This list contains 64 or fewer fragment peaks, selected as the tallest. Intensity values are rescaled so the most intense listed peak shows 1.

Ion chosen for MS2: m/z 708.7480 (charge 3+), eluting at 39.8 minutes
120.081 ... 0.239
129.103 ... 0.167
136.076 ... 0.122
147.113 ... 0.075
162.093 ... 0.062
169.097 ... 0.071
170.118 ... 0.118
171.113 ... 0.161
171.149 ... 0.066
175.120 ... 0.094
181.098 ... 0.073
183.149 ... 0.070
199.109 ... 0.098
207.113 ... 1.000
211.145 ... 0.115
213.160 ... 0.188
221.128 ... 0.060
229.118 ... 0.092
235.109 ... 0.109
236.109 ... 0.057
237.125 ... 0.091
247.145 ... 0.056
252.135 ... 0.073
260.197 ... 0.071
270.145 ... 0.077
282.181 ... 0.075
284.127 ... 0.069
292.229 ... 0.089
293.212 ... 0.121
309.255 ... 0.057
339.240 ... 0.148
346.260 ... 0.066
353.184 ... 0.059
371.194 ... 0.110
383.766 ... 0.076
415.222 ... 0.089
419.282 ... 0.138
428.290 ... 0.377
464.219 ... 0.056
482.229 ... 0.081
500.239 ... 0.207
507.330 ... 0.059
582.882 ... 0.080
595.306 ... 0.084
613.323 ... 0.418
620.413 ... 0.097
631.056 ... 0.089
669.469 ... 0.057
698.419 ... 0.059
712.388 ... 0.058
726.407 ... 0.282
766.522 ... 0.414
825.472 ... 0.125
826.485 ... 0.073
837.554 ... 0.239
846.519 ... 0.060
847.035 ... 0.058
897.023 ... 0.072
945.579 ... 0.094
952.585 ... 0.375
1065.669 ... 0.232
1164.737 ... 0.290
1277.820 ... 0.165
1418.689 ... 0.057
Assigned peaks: 147.113 y1, 260.197 y2, 428.290 y4, 669.469 y6, 766.522 y7, 383.766 y7(2+), 837.554 y8, 419.282 y8(2+), 952.585 y9, 1065.669 y10, 1164.737 y11, 582.882 y11(2+), 1277.820 y12, 846.519 y16(2+), 945.579 y18(2+), 235.109 b2, 129.103 y1-H2O, 207.113 a2, 169.097 internal-AP, 171.113 internal-PT-CO, 181.098 internal-PT-H2O, 183.149 internal-PL-CO, 199.109 internal-PT, 211.145 internal-PL, 213.160 internal-IV, 229.118 internal-LD, 252.135 internal-PTA-H2O, 270.145 internal-PTA, 282.181 internal-APL, 284.127 internal-DAP, 339.240 internal-PLK, 371.194 internal-PTAT, 415.222 internal-ATEI, 500.239 internal-PTATE, 507.330 internal-PLKPA, 613.323 internal-PTATEI, 620.413 internal-PLKPAI, 120.081 imm F
Peptide matches:
* SFPTATEIIVLDAPLKPAIK | firm, 99%
Precursor mass error: -1.0 ppm | Explained intensity: 75% | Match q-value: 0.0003 | Order not shown by the fragments: S1-F2, P3-T4, A5-I8, L15-K16, P17-A18

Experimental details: Organism of origin: Drosophila melanogaster. S2 cells transfected with HA- or Flag-tagged Gox; RIPA lysis; immunoprecipitation with antibody magnetic beads; digestion; nanoLC C18 with LTQ-Orbitrap Velos Pro (CID, experiment 1) or Orbitrap Eclipse with Aurora column (HCD, experiments 2-3), data-dependent. Conditions of this sample: strain: Schneider 2 (S2) cells; material: cultured cells; medium: Sf-900II serum-free medium. Cleavage enzyme: trypsin.